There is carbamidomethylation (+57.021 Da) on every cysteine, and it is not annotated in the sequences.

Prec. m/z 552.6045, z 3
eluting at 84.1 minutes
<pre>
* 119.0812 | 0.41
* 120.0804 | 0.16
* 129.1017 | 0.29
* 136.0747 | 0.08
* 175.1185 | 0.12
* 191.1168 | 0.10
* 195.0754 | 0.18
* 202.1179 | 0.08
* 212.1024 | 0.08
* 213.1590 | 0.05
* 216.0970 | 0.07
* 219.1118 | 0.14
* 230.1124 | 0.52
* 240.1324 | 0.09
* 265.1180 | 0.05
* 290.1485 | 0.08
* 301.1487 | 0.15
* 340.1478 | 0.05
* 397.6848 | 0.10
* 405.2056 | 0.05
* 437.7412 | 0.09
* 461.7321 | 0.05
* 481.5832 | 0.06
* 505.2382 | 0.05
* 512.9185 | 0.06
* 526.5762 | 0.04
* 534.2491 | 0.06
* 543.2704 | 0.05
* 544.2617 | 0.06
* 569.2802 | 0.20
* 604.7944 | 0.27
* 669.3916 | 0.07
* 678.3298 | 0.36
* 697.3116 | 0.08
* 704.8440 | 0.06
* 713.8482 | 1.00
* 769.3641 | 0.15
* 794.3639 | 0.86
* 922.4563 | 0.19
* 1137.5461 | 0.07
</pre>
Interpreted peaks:
- 175.1185: y1 +R
- 405.2056: y3 +TE
- 534.2491: y4 +E
- 697.3116: y5 +Y
- 794.3639: y6 +P
- 397.6848: y6(2+)
- 922.4563: y7 +K
- 461.7321: y7(2+)
- 1137.5461: y9 +SQ
- 569.2802: y9(2+)
- 604.7944: y10(2+) +A
- 678.3298: y11(2+) +F
- 713.8482: y12(2+) +A
- 230.1124: b2 +TQ
- 301.1487: b3 +A
- 704.8440: y12-H2O(2+)
- 769.3641: y13-NH3(2+)
- 212.1024: b2-H2O
- 202.1179: a2
- 191.1168: AF-CO internal
- 216.0970: SQ internal
- 219.1118: AF internal
- 290.1485: AFA internal
- 120.0804: immonium F
- 136.0747: immonium Y
Best match: TQAFASQKPYETER
Confidence in the match: confident, 99%
PTMs: none
Theoretical neutral mass: 1654.7951 Da
Bond coverage: 10 of 13
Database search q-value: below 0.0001
Observed mass: 1654.792 Da

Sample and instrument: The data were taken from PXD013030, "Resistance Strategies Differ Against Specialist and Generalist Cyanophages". The sample: organism: Synechococcus; treatment: cyanophage infection. Enzyme: trypsin. Instrument: Q Exactive; fragmentation: HCD.